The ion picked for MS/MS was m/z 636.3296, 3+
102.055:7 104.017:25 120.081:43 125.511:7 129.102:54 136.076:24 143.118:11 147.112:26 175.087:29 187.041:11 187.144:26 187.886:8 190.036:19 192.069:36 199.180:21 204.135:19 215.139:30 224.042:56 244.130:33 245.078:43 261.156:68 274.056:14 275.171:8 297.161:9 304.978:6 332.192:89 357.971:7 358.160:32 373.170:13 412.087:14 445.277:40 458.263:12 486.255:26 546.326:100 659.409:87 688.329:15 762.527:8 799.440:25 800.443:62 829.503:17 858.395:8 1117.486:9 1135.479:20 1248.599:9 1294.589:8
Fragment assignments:
- y(1) +K, 147.112
- y(2) +G, 204.135
- y(3) +G, 261.156
- y(4) +A, 332.192
- y(5) +I, 445.277
- y(6) +T, 546.326
- y(7) +I, 659.409
- y(9) +GL, 829.503
- b(2) +KD, 244.130
- b(3) +E, 373.170
- b(4) +I, 486.255
- b(5) +W[Oxidation], 688.329
- b(10), 1135.479
- y(1)-H2O, 129.102
- b(7)-H2O, 858.395
- b(10)-H2O, 1117.486
- a(4), 458.263
- internal IT-CO, 187.144
- internal IT, 215.139
- internal DE, 245.078
- internal DEI, 358.160
- imm. E, 102.055
ID: KDEIW[Oxidation]TSDSGLITIAGGK
Probability correct: 90%
Alternative assignments: none found
PTMs: oxidation on W5 | Elemental formula: C83H135N21O30 | Protein match: Aerobic glycerol-3-phosphate dehydrogenase (glpD, P18158) | Protein positions: 359-376 | Observed mass: 1905.967 Da | Order taken from the database: K1-D2, T6-S9

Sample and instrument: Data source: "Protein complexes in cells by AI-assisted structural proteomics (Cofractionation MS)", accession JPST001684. The biological source of the sample is Bacillus subtilis subsp. subtilis str. 168. Conditions of this sample: strain: 168. Enzymatic digestion was performed using trypsin. What were the spectra measured on? Q Exactive.